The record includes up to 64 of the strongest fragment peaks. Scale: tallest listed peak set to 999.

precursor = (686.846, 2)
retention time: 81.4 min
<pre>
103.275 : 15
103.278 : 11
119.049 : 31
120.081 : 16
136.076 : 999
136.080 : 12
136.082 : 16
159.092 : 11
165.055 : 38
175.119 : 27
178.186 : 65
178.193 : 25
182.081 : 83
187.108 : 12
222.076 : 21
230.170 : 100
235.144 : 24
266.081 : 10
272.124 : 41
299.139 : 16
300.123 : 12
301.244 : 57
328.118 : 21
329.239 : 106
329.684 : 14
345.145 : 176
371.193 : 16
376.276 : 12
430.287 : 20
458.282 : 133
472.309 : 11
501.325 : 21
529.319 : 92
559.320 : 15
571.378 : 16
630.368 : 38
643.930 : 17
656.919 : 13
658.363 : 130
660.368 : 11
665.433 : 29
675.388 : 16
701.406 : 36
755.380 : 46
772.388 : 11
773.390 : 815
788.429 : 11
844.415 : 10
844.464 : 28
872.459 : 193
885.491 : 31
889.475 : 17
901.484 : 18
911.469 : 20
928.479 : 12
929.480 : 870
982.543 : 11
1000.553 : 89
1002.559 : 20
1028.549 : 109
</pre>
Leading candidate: (tmt)-VEAEDVGVYY
Match probability: 99%
Chemical formula: C60[13C]4H94N11[15N]O21 | Cleavages seen: 9 of 9 | Stretches of unproven order: none
Fragment ions: 136.076: Imm-Y, 929.480: b7, 773.390: b5, 872.459: b6, 345.145: y2, 458.282: b2, 658.363: b4, 1028.549: b8, 329.239: b1, 230.170: whole tag, 529.319: b3, 1000.553: a8, 182.081: y1, 301.244: a1, 755.380: b5-H2O, 272.124: int. DVG, 630.368: a4, 844.464: a6, 501.325: a3, 911.469: b7-H2O, 430.287: a2, 901.484: a7, 371.193: int. DVGV

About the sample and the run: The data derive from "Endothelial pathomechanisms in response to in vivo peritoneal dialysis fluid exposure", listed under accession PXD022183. The sample is from Homo sapiens. Micro-dissected arteriolar rings lysed in urea/thiourea/CHAPS buffer, FASP tryptic digestion, TMT 10-plex labelling, pooled, high-pH reverse-phase offline fractionation, low-pH nano-LC-MS/MS with data-dependent top-15 HCD on Orbitrap. Peptides were generated by digestion with trypsin. Measured on Q Exactive (HCD).